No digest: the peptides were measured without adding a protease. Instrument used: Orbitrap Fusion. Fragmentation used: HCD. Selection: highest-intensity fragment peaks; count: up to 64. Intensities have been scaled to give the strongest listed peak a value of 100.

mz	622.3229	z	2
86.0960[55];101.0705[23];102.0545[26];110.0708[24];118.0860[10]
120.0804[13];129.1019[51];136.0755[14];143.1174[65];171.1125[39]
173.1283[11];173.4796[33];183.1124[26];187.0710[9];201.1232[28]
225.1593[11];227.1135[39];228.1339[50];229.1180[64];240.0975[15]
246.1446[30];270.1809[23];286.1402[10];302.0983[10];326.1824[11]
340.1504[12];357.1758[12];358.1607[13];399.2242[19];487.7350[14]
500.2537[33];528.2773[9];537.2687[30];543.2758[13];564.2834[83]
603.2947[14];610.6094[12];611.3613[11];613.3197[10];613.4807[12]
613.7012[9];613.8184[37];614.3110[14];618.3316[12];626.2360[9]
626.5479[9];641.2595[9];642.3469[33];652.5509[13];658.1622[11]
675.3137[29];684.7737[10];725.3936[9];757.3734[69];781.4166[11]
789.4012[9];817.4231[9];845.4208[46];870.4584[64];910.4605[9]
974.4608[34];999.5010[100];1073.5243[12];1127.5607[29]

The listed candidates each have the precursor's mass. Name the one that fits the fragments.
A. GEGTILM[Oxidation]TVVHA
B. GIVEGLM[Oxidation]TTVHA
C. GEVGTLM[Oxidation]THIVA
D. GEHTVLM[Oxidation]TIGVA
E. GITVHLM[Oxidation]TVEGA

Answer: B
b and y ions that find a matching peak: 3 for A, 12 for B, 2 for C, 2 for D and 3 for E.

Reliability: confident, 99%
Labelled peaks: 86.10: Imm-L/I, 102.05: Imm-E, 110.07: Imm-H, 143.12: a2+, 171.11: b2+, 227.11: y2+, 270.18: b3+, 286.14: int. VEG, 326.18: y3+, 399.22: b4+, 487.74: y9++, 528.28: y5+, 537.27: y10++, 613.32: p-H2O++, 675.31: y6+, 781.42: y8-CH4SO+, 845.42: y8+, 910.46: y9-CH4SO+, 974.46: y9+, 1073.52: y10+
Further peaks fit a co-eluting peptide: KLADDVDLEQV/2 at m/z 622.82, with 118.09: y1+, 246.14: y2+, 543.28: b5+, 603.29: y5+, 642.35: b6+, 757.37: b7+, 870.46: b8+, 999.50: b9+, 1127.56: b10+